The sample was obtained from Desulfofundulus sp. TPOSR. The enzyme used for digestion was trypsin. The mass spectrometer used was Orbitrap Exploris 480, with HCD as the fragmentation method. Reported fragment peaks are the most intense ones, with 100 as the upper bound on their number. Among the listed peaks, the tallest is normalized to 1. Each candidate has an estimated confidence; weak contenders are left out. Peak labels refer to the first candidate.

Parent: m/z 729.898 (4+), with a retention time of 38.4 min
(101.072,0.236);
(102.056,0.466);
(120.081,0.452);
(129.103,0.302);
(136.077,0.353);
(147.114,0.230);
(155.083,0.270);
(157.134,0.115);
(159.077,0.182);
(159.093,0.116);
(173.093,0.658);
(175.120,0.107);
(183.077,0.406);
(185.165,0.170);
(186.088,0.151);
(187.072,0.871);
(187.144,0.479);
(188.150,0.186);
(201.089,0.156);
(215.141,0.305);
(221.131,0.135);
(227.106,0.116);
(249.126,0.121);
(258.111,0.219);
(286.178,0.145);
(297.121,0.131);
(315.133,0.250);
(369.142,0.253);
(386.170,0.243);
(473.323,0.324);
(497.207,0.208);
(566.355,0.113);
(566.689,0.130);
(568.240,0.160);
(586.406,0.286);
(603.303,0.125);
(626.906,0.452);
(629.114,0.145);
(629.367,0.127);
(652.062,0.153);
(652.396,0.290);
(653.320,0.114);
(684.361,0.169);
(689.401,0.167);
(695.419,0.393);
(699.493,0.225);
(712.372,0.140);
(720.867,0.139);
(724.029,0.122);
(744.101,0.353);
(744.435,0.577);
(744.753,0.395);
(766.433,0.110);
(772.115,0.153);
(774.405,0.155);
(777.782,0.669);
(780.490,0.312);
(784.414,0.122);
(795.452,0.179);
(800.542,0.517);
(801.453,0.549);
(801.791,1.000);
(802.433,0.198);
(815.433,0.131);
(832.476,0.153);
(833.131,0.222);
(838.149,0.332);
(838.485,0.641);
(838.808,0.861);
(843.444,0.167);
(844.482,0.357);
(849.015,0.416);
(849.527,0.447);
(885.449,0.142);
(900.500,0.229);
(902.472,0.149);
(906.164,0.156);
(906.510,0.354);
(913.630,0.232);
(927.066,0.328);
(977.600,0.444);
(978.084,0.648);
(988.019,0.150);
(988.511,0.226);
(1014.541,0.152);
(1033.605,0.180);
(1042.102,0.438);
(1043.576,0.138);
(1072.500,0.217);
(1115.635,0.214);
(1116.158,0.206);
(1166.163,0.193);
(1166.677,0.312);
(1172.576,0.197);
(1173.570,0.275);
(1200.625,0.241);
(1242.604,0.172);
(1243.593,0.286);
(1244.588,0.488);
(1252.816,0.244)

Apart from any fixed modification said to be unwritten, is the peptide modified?
No, none to report.

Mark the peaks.
101.072  Imm-Q
102.056  a1
120.081  Imm-F
129.103  y1-H2O
147.114  y1
173.093  a2
183.077  b2-H2O
201.089  b2
258.111  b3
297.121  GEQ-H2O internal
315.133  GEQ internal
369.142  b4-H2O
386.170  AGEQ internal
473.323  y4
497.207  b5-H2O
566.355  y15^3
566.689  y15^3 13C
568.240  b6-H2O
586.406  y5
626.906  y11^2
652.062  y18^3
652.396  y18^3 13C
699.493  y6
744.101  y20^3
744.435  y20^3 13C
777.782  y21^3
780.490  y14^2
800.542  y7
801.453  y22^3
801.791  y22^3 13C
815.433  b23^3
849.015  y15^2
906.164  y25^3
913.630  y8
927.066  y17^2
977.600  y18^2
1033.605  y19-NH3^2
1042.102  y19^2
1115.635  y20^2
1166.163  y21^2
1252.816  y11

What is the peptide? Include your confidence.
EAGEQATFETGVHGLHPELITLLGRLK
Confidence: very high, 99%

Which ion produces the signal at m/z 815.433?
m/z 815.433 is due to b23^3, that is, the first 23 residues (EAGEQATFETGVHGLHPELITLL), charge 3+.

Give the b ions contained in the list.
b2, b3 and b23.

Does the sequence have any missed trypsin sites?
1 left uncut: after R25.

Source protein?
Ribonuclease Y (rny, A0A1M6B8V6, Desulfofundulus thermosubterraneus), residues 293 to 319.